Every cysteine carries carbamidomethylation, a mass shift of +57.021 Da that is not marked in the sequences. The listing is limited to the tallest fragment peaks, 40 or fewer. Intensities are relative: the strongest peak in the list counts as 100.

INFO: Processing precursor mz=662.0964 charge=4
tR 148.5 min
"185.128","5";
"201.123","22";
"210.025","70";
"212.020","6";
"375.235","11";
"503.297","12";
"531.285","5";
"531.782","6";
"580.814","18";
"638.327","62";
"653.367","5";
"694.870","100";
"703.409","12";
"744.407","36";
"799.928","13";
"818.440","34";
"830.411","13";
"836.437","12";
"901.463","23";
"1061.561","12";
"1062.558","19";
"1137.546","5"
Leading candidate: VTLKDESGAEQVLDVDKDSLQLSR
Conf.: 0.99
Next best: n/a
PTMs: none | Elemental formula: C111H189N31O43 | Mass error: +0.4 ppm | Intensity explained: 76% | Cleavages seen: 12 of 23 | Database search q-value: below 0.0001 | From protein: Putative glutamine transport system permease protein GlnP (PP_5023, Q88D06) | Location: 74-97 | Protein's organism: Pseudomonas putida | Neutral mass: 2644.356 Da | Residues whose order the peaks leave open: V1-T2, L3-G8, E10-Q11, D16-K17, S19-L20, L22-R24
Annotated peaks:
"185.128","5" <none>;
"201.123","22" <b(2)>;
"210.025","70" <none>;
"212.020","6" <none>;
"375.235","11" <y(3)>;
"503.297","12" <y(4)>;
"531.285","5" <y(9)++>;
"531.782","6" <y(9)++ isotope>;
"580.814","18" <y(10)++>;
"638.327","62" <y(11)++>;
"653.367","5" <none>;
"694.870","100" <y(12)++>;
"703.409","12" <y(6)>;
"744.407","36" <y(13)++>;
"799.928","13" <y(14)-NH3++>;
"818.440","34" <y(7)>;
"830.411","13" <b(8)>;
"836.437","12" <none>;
"901.463","23" <b(9)>;
"1061.561","12" <y(9)>;
"1062.558","19" <none>;
"1137.546","5" <none>

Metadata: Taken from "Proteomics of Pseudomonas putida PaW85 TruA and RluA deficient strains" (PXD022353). Sample: Pseudomonas putida KT2440. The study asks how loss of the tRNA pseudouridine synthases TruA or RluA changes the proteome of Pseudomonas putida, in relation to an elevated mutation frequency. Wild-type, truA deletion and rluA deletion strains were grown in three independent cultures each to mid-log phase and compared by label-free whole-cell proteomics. The sample: strain: PaW85 (KT2440 isogenic); material: whole cells; genotype: wild type; medium: M9 glucose + casamino acids; time: mid-log phase. Digestion was done with trypsin. Instrument: LTQ Orbitrap XL.